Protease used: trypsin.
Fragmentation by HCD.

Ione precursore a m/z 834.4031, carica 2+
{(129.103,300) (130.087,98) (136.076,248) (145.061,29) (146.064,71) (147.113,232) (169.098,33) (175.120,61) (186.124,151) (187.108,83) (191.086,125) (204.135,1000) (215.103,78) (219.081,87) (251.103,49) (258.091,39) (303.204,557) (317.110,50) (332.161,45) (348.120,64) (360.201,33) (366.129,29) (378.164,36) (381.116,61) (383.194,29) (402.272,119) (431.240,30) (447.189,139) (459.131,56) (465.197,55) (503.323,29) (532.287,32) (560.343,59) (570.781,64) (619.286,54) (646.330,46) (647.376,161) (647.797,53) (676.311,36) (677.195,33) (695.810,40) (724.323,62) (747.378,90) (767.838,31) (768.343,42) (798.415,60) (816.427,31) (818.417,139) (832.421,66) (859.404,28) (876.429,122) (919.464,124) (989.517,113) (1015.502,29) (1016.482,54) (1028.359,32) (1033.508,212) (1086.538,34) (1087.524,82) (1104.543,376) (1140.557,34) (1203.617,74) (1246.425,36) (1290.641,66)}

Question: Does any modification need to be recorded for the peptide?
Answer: The answer is no.

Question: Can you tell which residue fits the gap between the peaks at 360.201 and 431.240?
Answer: Delta = 71.039; match: alanine (A) (residue mass 71.037).

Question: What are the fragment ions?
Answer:
y1 +R	175.120
y4 +GGA	360.201
y5 +A	431.240
y6 +T	532.287
y7 +N	646.330
y12	1104.543
y13 +V	1203.617
y14 +S	1290.641
b2 +VD	215.103
b3 +Y	378.164
b4 +S	465.197
y12-H2O	1086.538
y12-NH3	1087.524
b4-H2O	447.189
a2	187.108
internal DYS-H2O	348.120
internal DYS	366.129
immonium Y	136.076

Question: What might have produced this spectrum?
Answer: VDYSVTNTAANTAGGAR [95%]

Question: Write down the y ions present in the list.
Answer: y1, y4, y5, y6, y7, y12, y13 and y14.